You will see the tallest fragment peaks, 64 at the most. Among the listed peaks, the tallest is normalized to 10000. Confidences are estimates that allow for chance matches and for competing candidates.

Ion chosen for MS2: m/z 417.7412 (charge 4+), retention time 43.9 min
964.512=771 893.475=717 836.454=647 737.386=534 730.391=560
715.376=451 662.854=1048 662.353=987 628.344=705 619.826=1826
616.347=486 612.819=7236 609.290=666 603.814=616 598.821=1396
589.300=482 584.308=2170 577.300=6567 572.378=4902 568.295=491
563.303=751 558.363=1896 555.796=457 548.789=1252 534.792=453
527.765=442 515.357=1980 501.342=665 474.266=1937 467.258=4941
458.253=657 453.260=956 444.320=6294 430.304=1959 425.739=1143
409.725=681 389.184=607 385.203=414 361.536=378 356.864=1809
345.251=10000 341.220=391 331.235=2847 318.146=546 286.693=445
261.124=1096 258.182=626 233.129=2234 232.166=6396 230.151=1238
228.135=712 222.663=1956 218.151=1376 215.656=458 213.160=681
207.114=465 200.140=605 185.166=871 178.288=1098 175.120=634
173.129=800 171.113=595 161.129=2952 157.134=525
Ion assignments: no assignments
Rank 1: unidentified
Observed mass: 1666.936 Da

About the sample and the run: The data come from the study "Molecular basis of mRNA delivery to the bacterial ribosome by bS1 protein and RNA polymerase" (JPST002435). Origin (species): Escherichia coli. Experimental condition: fraction: peptide SEC fraction 10. The digest was prepared with trypsin. Spectra were recorded on Orbitrap Fusion Lumos using HCD fragmentation.